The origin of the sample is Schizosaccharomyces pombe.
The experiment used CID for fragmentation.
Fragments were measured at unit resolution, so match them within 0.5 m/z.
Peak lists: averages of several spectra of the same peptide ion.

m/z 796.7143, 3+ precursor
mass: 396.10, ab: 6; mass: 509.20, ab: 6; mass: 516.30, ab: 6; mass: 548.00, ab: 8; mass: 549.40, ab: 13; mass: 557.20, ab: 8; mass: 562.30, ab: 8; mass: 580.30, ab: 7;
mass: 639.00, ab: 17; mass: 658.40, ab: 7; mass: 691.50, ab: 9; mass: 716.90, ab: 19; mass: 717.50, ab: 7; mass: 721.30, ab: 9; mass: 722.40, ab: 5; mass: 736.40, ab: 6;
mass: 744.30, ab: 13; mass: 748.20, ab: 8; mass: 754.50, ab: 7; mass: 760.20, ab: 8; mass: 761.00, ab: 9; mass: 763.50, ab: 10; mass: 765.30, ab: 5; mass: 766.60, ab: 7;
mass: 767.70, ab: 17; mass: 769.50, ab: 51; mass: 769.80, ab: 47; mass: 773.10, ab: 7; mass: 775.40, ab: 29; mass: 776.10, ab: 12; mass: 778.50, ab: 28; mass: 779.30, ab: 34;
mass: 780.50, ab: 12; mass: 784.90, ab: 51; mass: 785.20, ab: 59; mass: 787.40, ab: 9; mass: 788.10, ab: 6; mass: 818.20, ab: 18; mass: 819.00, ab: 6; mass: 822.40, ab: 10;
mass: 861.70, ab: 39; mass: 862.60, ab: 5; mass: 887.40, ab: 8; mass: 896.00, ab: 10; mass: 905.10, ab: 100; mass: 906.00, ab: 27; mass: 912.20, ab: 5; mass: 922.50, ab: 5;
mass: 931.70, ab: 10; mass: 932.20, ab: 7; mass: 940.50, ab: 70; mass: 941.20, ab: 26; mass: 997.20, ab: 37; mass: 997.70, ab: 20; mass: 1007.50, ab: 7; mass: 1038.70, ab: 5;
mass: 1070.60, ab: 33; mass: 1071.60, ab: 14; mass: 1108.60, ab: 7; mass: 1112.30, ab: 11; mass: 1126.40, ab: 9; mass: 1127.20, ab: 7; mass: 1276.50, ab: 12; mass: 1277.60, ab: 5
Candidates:
- M[+15.9949]TM[+15.9949]LASSTTRPATGQTGDNLFR (0.99)
Modified residues: oxidation on M1 and oxidation on M3 | Chemical formula: C97H162N30O36S2 | Calculated mass: 2387.1209 Da | Source protein: Protein sly1 (sly1, O74534) | Organism: Schizosaccharomyces pombe
Peaks accounted for:
396.10 b3
509.20 b4
549.40 y4
562.30 b5-H2O
580.30 b5
639.00 y12^2+
691.50 b13^2+
716.90 y13^2+
721.30 y6
722.40 y6 iso1
736.40 b7-H2O
754.50 b7
767.70 y14^2+
818.20 y15^2+
822.40 y7
861.70 y16^2+
896.00 y17-H2O^2+
905.10 y17^2+
931.70 y18-H2O^2+
940.50 y18^2+
997.20 y19^2+
1007.50 y9
1070.60 y20^2+
1108.60 y10
1112.30 y21-H2O^2+ or b10
1276.50 y12
1277.60 y12 iso1